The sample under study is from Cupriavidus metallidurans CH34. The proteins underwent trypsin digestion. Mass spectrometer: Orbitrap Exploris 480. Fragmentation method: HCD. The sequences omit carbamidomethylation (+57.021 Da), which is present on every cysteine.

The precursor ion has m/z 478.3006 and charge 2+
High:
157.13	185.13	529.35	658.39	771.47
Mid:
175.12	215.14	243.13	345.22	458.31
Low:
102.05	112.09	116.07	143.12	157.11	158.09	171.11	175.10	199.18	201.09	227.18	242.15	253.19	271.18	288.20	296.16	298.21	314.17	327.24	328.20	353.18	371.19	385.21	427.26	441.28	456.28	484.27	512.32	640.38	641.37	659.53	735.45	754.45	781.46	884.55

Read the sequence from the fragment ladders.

The precursor ion (m/z 478.3006, charge 2+) has a neutral mass of 954.587 Da.

y ions: C-terminus first, starting mass water plus a proton (19.018):
y1 175.12: +156.10 = R
y2 288.20: +113.08 = L/I
y3 345.22: +57.02 = G
y4 458.31: +113.09 = L/I
y5 529.35: +71.04 = A
y6 658.39: +129.04 = E
y7 771.47: +113.08 = L/I
y8 884.55: +113.08 = L/I
From the final y ion to the full peptide (MH+): 71.04 = A

b-ion series, N-terminus onward, starting at 1.007 (a proton):
b2 185.13: +184.12 = a gap that could be A + L/I
b3 298.21: +113.08 = L/I
b4 427.26: +129.05 = E

The matching peptide is ALIEALGLR; 954.586 Da is its calculated mass. Note that the steps do not separate L from I.

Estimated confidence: 99%
Peak assignments:
mz,ion
175.12,y1
288.20,y2
345.22,y3
458.31,y4
529.35,y5
658.39,y6
771.47,y7
884.55,y8
185.13,b2
298.21,b3
427.26,b4
157.11,y1-H2O
158.09,y1-NH3
271.18,y2-NH3
328.20,y3-NH3
441.28,y4-NH3
512.32,y5-NH3
640.38,y6-H2O
754.45,y7-NH3
157.13,a2
143.12,int. LG-CO
171.11,int. LG
199.18,int. LI-CO
201.09,int. EA
215.14,int. IE-CO
227.18,int. LI
242.15,int. ALG
243.13,int. IE
296.16,int. IEA-H2O
314.17,int. IEA
371.19,int. EALG
102.05,E immonium
112.09,R-NH3 immonium